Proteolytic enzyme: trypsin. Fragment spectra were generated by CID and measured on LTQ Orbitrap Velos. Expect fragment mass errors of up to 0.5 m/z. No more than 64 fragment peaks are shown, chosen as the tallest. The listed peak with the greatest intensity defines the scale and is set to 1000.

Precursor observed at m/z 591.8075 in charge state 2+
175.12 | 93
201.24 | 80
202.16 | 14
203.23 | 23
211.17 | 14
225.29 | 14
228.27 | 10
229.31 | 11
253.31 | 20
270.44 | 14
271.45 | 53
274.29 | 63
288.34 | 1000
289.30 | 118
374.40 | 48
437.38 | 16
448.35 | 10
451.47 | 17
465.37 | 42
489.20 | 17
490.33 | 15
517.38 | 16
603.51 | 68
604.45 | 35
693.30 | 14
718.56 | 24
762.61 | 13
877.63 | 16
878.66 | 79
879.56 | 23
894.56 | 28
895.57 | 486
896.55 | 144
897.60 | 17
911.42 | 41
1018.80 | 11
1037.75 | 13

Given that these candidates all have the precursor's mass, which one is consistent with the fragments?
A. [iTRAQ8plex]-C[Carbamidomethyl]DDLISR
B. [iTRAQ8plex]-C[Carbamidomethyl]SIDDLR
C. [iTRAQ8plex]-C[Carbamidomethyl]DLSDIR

Candidate C, [iTRAQ8plex]-C[Carbamidomethyl]DLSDIR.

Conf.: confident, 98%
Peak assignments:
mz,ion
175.12,y1
288.34,y2
603.51,y5
718.56,y6
465.37,b1
895.57,b5
437.38,a1
604.45,y5 iso1
896.55,b5 iso1